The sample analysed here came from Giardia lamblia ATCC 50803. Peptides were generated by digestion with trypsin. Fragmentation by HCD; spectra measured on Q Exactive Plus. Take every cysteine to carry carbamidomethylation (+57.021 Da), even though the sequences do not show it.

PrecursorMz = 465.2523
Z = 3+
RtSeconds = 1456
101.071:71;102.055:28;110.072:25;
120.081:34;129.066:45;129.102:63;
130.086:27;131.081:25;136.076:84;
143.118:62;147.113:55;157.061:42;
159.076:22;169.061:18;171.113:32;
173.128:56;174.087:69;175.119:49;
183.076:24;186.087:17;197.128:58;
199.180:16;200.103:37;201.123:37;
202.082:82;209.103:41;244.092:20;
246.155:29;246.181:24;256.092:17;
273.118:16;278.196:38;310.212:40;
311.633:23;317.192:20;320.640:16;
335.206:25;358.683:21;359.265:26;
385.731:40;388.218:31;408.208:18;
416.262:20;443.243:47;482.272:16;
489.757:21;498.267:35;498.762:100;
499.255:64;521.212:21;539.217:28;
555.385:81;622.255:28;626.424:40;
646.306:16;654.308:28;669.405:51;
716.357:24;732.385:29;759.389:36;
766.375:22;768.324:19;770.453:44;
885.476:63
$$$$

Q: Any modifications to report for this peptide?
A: None.

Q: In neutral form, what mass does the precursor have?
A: By the relation M = (m/z − 1.00728) × 3, M is 1392.735 Da.

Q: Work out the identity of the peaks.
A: {"y1": 147.11, "y2": 246.18, "y3": 359.27, "y5": 555.39, "y5^2": 278.20, "y6": 626.42, "b2": 209.10, "b5": 539.22, "b6^2": 320.64, "b7": 768.32, "y1-H2O": 129.10, "y1-NH3": 130.09, "b5-H2O": 521.21, "b6-H2O": 622.26, "b6-H2O^2": 311.63, "internal PVI": 310.21, "Q immonium": 101.07, "E immonium": 102.06, "H immonium": 110.07}

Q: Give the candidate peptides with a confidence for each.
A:
1. AHNSETQAPVIVK, 0.99